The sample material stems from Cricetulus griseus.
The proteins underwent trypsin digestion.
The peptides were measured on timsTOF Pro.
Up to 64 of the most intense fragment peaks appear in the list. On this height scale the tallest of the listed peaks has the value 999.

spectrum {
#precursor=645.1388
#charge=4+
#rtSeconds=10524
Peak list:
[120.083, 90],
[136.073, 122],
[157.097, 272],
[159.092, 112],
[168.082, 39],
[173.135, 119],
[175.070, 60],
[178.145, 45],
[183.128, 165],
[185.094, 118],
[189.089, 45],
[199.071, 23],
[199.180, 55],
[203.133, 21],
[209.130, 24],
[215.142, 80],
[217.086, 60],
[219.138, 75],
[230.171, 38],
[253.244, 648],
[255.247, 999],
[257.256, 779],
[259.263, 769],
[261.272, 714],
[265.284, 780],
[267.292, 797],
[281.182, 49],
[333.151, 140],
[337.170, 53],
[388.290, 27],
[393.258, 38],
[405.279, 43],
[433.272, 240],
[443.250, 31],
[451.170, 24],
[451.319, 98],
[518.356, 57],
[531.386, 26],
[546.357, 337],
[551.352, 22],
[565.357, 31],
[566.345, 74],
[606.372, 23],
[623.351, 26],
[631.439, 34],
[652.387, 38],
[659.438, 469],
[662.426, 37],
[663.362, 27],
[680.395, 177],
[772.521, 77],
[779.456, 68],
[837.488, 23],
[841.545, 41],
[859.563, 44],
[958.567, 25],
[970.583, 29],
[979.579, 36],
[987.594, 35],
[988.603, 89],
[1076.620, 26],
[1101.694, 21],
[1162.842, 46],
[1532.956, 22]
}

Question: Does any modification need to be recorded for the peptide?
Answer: Yes, the peptide carries a TMTpro tag on the N-terminus and a TMTpro tag on K18.

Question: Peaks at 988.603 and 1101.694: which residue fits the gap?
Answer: The spacing of 113.091 matches leucine or isoleucine (L/I), whose residue mass is 113.084.

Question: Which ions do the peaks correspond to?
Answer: 451.319 is y1 | 566.345 is y2 | 680.395 is y3 | 779.456 is y4 | 979.579 is y6 | 1076.620 is y7 | 433.272 is b1 | 546.357 is b2 | 659.438 is b3 | 772.521 is b4 | 859.563 is b5 | 988.603 is b6 | 1101.694 is b7 | 663.362 is y3-NH3 | 841.545 is b5-H2O | 970.583 is b6-H2O | 405.279 is a1 | 518.356 is a2 | 631.439 is a3 | 443.250 is internal IISE

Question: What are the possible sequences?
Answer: (+304.21)-QIIISEIISSLPSIVNDK(+304.21), 99%

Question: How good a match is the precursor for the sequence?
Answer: The computed m/z is 645.1394; the error is therefore -1.0 ppm.

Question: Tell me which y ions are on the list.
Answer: y1, y2, y3, y4, y6 and y7.

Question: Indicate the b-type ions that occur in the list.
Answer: b1, b2, b3, b4, b5, b6 and b7.

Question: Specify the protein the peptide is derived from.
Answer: Pumilio homolog 3 (Pum3, A0A9J7GRI4), residues 433 to 450 (not unique: other genes encoding it, 2).